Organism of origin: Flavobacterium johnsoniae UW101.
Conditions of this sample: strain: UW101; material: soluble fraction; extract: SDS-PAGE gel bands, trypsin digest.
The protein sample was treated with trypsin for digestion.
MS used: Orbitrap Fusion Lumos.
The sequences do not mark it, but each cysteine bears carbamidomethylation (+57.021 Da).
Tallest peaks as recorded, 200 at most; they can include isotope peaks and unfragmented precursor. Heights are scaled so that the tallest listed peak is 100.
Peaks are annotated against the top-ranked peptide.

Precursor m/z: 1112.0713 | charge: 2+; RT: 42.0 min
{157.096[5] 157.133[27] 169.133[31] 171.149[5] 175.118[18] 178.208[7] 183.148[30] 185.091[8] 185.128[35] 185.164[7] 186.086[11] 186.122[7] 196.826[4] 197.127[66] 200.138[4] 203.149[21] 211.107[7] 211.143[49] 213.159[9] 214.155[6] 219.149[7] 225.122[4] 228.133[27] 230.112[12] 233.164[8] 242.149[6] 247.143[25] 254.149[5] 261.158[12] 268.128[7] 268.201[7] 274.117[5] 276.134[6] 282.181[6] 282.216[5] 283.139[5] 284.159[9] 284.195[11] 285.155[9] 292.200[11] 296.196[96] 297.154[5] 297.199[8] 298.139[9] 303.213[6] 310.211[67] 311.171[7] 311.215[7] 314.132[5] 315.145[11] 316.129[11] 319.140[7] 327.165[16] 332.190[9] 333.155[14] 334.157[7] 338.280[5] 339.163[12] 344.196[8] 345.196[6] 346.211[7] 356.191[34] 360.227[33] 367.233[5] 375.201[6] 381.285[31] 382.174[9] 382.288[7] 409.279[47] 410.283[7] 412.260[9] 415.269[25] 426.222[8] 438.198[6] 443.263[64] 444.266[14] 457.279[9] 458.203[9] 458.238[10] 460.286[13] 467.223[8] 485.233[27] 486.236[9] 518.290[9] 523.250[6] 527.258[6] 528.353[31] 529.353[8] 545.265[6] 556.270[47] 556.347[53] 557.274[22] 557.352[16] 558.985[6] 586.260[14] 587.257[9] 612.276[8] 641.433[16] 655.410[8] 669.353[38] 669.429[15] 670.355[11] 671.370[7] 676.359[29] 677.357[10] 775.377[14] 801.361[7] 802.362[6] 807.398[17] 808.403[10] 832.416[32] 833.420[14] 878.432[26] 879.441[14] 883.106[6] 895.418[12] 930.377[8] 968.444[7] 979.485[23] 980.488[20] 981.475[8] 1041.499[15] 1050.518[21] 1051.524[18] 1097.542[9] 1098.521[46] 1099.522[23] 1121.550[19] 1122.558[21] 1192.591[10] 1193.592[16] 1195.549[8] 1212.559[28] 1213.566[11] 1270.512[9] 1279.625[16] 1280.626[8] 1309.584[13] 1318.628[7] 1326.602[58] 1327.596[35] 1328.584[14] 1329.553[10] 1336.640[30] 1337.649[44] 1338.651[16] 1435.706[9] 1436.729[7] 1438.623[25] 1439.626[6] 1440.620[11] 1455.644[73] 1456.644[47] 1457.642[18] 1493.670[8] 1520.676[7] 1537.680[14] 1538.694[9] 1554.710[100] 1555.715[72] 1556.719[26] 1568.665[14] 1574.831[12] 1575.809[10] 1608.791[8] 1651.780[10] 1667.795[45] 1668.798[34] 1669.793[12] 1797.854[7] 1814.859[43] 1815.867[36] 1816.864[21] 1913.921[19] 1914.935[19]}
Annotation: 203.149 y1, 332.190 y2, 518.290 y4, 676.359 y6, 807.398 y7, 878.432 y8, 1041.499 y9, 1098.521 y10, 1212.559 y11, 1326.602 y12, 1455.644 y13, 1554.710 y14, 1667.795 y15, 1814.859 y16, 1913.921 y17, 211.143 b2, 310.211 b3, 409.279 b4, 556.347 b5, 669.429 b6, 186.122 y1-NH3, 1309.584 y12-NH3, 1438.623 y13-NH3, 1537.680 y14-NH3, 1797.854 y16-NH3, 292.200 b3-H2O, 183.148 a2, 282.216 a3, 381.285 a4, 528.353 a5, 641.433 a6, 296.196 int(PVV), 346.211 int(VVF), 360.227 int(VFI), 443.263 int(PVVF), 655.410 int(PVVFIV), 297.199 int(PVV) 13C, 311.215 b3 13C, 382.288 a4 13C, 410.283 b4 13C, 444.266 int(PVVF) 13C, 529.353 a5 13C, 557.352 b5 13C, 677.357 y6 13C, 808.403 y7 13C, 879.441 y8 13C, 1099.522 y10 13C, 1213.566 y11 13C, 1327.596 y12 13C, 1439.626 y13-NH3 13C, 1440.620 y13-NH3 13C2, 1456.644 y13 13C, 1457.642 y13 13C2, 1538.694 y14-NH3 13C, 1555.715 y14 13C, 1556.719 y14 13C2, 1668.798 y15 13C, 1669.793 y15 13C2, 1815.867 y16 13C, 1816.864 y16 13C2, 1914.935 y17 13C
First choice: LPVVFIVENNGYAMGTSVER(me2)
How sure: high, 90%
PTMs: dimethylation on R20; Molecular formula: C100H159N25O30S; Monoisotopic mass: 2222.1405 Da; Error: -5.6 ppm; Protein match: Pyruvate dehydrogenase E1 component subunit alpha (pdhA, A5FJN8)